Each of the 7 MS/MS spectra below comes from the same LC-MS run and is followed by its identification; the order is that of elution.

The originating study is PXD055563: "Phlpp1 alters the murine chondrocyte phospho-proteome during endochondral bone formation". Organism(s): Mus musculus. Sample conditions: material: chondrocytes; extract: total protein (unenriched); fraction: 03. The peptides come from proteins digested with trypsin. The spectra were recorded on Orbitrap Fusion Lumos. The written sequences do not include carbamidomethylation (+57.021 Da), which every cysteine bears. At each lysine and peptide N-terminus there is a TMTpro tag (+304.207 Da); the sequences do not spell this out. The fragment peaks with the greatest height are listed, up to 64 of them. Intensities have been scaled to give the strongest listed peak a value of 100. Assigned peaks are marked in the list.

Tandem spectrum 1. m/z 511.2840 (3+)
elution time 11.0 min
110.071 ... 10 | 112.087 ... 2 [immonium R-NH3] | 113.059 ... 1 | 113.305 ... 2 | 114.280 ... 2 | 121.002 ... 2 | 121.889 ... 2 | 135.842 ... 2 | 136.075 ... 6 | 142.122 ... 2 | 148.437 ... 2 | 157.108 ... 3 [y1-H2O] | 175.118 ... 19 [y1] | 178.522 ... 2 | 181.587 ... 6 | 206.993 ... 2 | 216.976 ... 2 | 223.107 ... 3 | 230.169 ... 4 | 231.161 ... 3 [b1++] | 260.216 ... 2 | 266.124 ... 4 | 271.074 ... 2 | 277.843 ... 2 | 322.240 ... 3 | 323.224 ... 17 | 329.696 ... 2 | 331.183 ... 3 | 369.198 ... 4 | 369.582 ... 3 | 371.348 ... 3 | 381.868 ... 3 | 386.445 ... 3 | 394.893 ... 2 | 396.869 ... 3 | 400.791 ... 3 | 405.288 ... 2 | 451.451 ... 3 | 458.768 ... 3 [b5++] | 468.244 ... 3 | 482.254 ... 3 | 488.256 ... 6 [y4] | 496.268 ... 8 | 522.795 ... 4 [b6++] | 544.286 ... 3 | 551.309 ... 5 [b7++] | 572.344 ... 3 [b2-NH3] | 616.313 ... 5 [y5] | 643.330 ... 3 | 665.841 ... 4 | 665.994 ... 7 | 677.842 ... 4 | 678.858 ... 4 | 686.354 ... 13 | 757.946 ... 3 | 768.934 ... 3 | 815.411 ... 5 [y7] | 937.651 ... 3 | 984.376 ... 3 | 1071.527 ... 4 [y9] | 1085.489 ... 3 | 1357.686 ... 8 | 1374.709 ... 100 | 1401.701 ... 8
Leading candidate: RQQQAQGQQR (confidence 0.99)

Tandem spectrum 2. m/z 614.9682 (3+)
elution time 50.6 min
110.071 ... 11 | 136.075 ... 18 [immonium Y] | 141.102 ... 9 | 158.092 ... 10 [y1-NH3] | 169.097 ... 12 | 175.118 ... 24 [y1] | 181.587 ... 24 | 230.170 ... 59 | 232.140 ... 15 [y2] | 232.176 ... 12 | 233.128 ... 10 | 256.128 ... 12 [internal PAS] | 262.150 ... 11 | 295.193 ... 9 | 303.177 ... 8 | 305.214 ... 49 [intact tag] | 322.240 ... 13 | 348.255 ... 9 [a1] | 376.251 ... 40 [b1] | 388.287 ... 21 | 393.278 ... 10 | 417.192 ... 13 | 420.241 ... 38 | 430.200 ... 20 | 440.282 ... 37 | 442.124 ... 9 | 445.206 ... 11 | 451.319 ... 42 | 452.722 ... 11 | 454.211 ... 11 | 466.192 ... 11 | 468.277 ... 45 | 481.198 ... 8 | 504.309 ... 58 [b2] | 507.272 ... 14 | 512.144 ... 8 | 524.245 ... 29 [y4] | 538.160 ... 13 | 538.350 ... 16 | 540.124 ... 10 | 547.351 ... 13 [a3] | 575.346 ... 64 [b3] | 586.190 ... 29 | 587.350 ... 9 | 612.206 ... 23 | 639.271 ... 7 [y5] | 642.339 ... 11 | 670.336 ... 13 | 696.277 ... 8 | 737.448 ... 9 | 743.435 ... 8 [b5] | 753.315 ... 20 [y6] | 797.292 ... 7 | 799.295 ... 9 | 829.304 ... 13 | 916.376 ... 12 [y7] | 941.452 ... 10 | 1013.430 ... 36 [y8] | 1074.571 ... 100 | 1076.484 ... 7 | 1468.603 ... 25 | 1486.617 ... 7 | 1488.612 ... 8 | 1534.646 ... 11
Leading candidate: AQAPASPYNDYEGR (confidence 0.99)

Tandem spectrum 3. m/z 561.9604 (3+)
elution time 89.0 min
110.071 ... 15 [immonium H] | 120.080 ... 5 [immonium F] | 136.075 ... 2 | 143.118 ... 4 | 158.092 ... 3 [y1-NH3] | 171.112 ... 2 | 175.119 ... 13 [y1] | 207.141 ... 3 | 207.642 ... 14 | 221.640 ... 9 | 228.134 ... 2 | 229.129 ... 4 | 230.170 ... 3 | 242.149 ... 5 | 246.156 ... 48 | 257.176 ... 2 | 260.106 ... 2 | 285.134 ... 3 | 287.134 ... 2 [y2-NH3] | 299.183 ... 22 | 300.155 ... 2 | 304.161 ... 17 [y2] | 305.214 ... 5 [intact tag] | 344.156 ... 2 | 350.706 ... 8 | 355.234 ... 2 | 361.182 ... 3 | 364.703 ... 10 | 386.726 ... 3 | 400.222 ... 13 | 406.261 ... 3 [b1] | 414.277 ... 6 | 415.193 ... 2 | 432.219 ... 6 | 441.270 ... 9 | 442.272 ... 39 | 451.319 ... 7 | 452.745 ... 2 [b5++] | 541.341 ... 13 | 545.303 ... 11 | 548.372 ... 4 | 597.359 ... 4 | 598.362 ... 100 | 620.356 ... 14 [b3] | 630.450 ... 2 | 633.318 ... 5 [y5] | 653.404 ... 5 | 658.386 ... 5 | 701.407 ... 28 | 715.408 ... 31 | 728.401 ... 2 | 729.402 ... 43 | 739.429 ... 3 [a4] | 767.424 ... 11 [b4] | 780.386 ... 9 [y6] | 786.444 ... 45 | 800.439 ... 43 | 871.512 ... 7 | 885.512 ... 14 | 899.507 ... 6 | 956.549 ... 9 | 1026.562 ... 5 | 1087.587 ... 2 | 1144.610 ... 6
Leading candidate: TVDFHFLTDER (confidence 0.90)
Further peaks fit a co-eluting peptide: HVGMAVAGLLADAR, charge 3, m/z 562.32; its peaks: y2 246.156, y3 361.182, y4 432.219, b2 541.341, y5 545.303, b3 598.362, y6 658.386, y7 715.408, b4 729.402, y8 786.444, b5 800.439, y9 885.512, b6 899.507, y10 956.549, y11 1087.587, y12 1144.610

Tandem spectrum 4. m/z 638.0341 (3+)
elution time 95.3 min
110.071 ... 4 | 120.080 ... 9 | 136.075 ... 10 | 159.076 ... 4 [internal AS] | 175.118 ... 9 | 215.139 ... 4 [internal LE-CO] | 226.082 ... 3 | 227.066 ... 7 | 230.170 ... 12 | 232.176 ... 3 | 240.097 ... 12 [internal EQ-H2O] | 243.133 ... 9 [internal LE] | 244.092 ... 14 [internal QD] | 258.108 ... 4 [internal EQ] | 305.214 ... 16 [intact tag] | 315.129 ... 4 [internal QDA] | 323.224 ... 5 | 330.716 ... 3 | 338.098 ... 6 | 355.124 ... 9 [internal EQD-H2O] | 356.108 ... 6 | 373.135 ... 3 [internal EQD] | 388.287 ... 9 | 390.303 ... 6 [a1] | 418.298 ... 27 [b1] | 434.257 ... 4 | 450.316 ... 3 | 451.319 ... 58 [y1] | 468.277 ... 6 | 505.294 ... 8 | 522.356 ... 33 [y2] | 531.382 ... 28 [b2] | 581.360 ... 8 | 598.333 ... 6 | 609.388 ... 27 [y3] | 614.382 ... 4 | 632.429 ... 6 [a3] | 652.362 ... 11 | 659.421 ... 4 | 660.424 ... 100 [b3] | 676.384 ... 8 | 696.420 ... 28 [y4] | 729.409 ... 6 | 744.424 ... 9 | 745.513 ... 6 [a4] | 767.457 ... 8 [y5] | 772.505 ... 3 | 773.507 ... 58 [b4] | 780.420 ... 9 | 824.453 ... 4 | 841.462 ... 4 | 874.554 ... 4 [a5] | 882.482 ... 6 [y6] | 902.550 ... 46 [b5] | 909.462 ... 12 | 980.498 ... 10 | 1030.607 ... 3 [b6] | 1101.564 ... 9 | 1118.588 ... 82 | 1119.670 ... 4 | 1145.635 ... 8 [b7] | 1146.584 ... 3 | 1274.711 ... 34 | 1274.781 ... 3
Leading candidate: LLELEQDASSAK (confidence 0.99)

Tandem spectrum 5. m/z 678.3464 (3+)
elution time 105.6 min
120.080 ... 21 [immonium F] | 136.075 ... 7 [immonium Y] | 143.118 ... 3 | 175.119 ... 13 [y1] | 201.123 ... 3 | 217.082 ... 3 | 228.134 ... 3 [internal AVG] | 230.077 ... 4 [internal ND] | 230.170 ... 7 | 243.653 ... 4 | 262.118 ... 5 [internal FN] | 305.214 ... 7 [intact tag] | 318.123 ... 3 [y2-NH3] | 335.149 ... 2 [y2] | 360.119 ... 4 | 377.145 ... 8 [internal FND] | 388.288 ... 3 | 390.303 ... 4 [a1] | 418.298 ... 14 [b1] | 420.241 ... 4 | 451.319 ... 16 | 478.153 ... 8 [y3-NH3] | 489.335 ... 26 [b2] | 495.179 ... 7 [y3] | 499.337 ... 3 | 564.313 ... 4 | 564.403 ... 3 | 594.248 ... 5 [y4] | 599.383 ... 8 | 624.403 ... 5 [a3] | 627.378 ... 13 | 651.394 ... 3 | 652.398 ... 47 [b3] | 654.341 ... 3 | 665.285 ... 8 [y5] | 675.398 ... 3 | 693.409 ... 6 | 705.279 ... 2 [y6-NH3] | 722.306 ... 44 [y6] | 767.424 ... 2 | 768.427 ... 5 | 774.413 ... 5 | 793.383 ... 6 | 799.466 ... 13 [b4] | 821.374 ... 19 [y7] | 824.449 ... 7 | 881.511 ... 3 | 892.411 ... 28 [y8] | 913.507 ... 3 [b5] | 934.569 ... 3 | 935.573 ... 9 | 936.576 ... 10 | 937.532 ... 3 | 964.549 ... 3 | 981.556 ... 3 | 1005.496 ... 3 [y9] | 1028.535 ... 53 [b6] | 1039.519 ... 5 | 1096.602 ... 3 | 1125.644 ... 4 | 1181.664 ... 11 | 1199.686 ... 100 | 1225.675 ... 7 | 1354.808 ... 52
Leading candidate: LAYFNDIAVGAVCCR (confidence 0.99)
Further peaks fit a co-eluting peptide: DFSLLTVVR, charge 2, m/z 677.41; its peaks: b3 654.341, b4 767.424, y8 934.569, b6 981.556

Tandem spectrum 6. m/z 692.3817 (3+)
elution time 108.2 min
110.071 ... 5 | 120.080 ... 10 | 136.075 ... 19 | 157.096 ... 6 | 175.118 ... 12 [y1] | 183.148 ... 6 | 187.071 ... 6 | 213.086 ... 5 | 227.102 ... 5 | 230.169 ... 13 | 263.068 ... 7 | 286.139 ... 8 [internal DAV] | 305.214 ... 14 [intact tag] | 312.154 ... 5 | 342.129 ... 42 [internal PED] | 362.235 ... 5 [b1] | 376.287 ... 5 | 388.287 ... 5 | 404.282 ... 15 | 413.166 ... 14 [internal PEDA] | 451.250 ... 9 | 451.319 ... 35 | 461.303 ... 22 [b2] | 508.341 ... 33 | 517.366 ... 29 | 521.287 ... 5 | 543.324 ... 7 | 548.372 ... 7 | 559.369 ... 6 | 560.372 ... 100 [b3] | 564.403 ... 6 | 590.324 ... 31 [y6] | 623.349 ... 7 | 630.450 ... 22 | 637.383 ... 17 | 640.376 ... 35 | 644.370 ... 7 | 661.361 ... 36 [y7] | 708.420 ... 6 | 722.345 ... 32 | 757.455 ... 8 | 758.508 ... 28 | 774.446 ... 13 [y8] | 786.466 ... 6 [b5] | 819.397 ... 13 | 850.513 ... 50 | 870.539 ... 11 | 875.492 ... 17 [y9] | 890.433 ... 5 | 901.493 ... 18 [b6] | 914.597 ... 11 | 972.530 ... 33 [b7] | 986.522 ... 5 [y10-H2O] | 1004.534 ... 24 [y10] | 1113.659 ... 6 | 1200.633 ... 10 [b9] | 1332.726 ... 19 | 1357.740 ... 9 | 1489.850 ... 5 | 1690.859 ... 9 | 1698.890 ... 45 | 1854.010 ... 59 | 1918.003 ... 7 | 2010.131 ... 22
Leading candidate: GVVPEDAVETLAGSLGTR (confidence 0.99)

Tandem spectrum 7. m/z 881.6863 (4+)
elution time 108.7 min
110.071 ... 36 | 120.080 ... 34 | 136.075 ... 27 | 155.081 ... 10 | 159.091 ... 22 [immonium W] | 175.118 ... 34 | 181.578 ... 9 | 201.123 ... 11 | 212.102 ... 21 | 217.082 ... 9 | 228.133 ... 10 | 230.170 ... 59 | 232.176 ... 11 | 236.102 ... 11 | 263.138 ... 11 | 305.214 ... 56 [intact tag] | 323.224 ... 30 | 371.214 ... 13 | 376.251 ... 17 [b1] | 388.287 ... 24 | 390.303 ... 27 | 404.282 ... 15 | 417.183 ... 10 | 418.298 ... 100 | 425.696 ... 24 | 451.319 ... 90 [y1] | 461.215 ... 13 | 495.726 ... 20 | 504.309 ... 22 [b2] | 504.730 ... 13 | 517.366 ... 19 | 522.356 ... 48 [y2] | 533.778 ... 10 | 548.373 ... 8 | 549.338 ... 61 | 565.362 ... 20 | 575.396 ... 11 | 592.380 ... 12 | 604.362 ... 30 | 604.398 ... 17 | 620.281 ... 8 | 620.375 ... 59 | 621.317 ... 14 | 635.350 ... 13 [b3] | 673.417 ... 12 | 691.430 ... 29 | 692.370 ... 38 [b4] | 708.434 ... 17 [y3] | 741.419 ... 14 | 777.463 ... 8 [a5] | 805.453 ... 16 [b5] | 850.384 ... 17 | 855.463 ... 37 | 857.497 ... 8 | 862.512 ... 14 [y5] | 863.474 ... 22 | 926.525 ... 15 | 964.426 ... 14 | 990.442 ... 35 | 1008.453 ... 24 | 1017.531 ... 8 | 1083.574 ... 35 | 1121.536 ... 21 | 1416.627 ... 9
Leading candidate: AQMGIGLGSENAAGPCNWDEADIGPWAK (confidence 0.90)